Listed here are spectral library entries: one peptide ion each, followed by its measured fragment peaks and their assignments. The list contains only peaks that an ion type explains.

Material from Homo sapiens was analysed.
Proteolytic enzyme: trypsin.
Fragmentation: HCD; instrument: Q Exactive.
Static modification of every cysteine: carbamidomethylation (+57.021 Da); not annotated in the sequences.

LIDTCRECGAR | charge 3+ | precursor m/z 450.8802
	562.731		100 y9(2+)
	505.218		50 y8(2+)
	619.273		35 y10(2+)
	199.180		33 a2
	175.119		16 y1
	553.726		9 y9-H2O(2+)
	554.221		8 y9-NH3(2+)
	891.352		6 y7-NH3
	463.208		6 y4
	592.250		6 y5
	454.694		5 y7(2+)
	158.092		4 y1-NH3
	446.182		4 y4-NH3
	303.177		3 y3
	496.705		3 y8-NH3(2+)
	227.175		3 b2
	496.215		3 y8-H2O(2+)
	731.323		3 y6-NH3
	133.043		3 imm(C(cam))
	229.118		3 internal ID
	112.087		2 imm(R-NH3)
	201.123		2 internal ID-CO
	1107.432		2 y9-NH3
	102.055		1 imm(E)
	374.679		1 y6(2+)
	992.397		1 y8-NH3
Confidence in the match: firm, 99%